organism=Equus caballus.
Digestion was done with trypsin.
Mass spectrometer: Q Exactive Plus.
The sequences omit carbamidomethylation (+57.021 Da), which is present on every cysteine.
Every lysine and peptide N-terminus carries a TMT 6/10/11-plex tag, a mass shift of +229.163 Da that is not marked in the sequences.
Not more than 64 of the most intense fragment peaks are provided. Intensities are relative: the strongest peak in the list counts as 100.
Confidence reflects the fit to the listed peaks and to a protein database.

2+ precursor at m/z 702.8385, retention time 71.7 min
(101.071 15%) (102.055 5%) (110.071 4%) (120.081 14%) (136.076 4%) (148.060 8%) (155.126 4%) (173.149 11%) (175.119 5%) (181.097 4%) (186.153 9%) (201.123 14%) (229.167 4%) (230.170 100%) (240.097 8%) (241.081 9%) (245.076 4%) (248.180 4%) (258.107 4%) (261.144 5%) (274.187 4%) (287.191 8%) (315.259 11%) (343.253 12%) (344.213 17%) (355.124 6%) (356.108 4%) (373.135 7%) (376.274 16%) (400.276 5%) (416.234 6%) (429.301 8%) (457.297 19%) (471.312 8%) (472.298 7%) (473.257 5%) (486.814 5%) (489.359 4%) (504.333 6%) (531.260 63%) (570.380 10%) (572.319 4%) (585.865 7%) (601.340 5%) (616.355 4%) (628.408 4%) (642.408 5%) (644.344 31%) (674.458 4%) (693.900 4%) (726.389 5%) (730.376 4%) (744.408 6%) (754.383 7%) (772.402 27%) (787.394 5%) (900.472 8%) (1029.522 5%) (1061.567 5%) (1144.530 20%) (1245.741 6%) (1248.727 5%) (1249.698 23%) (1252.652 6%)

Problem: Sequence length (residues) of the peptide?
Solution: 10 residues in total.

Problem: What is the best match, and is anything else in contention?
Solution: GEDIQQEDIE
Est. probability: 99%

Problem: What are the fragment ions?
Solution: {"imm(Q)": 101.071, "imm(E)": 102.055, "y1": 148.060, "tag ion": 230.170, "y2": 261.144, "b1": 287.191, "QED-H2O internal": 355.124, "QED internal": 373.135, "b2": 416.234, "b3": 531.260, "b4": 644.344, "a5": 744.408, "b5": 772.402, "b8": 1144.530}

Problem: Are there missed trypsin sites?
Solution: No missed sites.